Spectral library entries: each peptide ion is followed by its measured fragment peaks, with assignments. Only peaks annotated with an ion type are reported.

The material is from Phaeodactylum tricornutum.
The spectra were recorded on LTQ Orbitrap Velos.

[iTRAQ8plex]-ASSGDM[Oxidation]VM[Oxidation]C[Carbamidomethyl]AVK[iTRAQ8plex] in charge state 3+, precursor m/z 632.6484
133.043  11 imm(C(cam))
247.110  6 int(M[Oxidation]V)
308.073  13 int(M[Oxidation]C[Carbamidomethyl])
376.243  17 b1
379.111  8 int(M[Oxidation]C[Carbamidomethyl]A)
391.227  6 y4(2+)
432.748  7 y5-CH4SO(2+)
451.314  97 y1
463.277  9 b2
464.745  9 y5(2+)
550.310  9 b3
550.381  67 y2
589.318  5 b4-H2O
621.417  32 y3
722.357  70 b5
781.448  57 y4
805.397  11 b6-CH4SO
864.487  16 y5-CH4SO
869.393  100 b6
928.486  18 y5
940.462  11 a7
968.460  52 b7
1051.495  9 b8-CH4SO
1115.492  13 b8
Posterior probability: 0.99

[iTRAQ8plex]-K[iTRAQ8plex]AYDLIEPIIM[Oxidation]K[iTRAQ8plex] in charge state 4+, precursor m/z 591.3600
102.055  5 imm(E)
183.149  12 int(PI-CO)
211.144  6 int(PI)
227.103  2 int(EP)
267.680  3 y2-CH4SO(2+)
299.679  5 y2(2+)
305.216  2 whole tag
324.222  3 y3-CH4SO(2+)
356.221  13 y3(2+)
369.257  2 b1(2+)
404.776  3 b2(2+)
451.315  22 y1
461.289  13 y5(2+)
486.308  2 b3(2+)
534.353  14 y2-CH4SO
543.821  36 b4(2+)
575.357  2 precursor-CH4SO(4+)
575.609  3 precursor-CH4SO(4+) M+1
598.351  30 y2
600.363  53 b5(2+)
647.437  11 y3-CH4SO
656.905  39 b6(2+)
711.435  22 y3
721.427  100 b7(2+)
769.953  28 b8(2+)
824.519  2 y4
826.495  18 b9(2+)
857.575  3 y5-CH4SO
921.572  4 y5
1199.712  2 b5
1441.851  2 b7
Posterior probability: 0.99

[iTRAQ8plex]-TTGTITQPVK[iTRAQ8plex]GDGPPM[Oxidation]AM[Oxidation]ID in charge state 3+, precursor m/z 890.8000
219.079  17 int(M[Oxidation]A)
247.129  19 y2
394.162  13 y3
665.373  21 b4
709.285  9 y6
742.342  14 y7-CH4SO
778.456  24 b5
806.341  34 y7
818.494  100 b10(2+)
832.416  19 y13(2+)
847.003  26 b11(2+)
847.515  13 b11(2+) M+1
863.359  18 y8
869.469  39 precursor-CH4SO(3+)
879.506  12 b6
895.513  8 b12-H2O(2+)
904.519  66 b12(2+)
933.028  100 b13(2+)
981.555  27 b14(2+)
989.552  9 b7-H2O
1007.561  67 b7
1035.407  15 y10
1103.600  48 b16(2+)
1139.118  46 b17(2+)
1203.689  15 b9
1212.632  30 b18(2+)
Posterior probability: 0.85
Other contenders: [iTRAQ8plex]-TTGTITQPVK[iTRAQ8plex]GDGPP[Oxidation]MAM[Oxidation]ID 0.15

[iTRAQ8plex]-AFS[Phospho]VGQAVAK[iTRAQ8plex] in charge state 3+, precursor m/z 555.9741
101.071  8 imm(Q)
143.118  15 int(AV-CO)
171.113  6 int(AV)
186.087  13 int(GQ)
257.124  6 int(GQA)
261.679  3 y2(2+)
305.215  5 whole tag
376.246  16 b1
451.315  43 y1
495.318  3 a2
522.352  100 y2
523.316  9 b2
592.336  21 b3-H3PO4
621.420  35 y3
691.406  34 b4-H3PO4
692.457  26 y4
748.427  24 b5-H3PO4
820.515  2 y5
846.403  9 b5
876.485  23 b6-H3PO4
947.523  29 b7-H3PO4
974.461  10 b6
1045.501  10 b7
Posterior probability: 0.99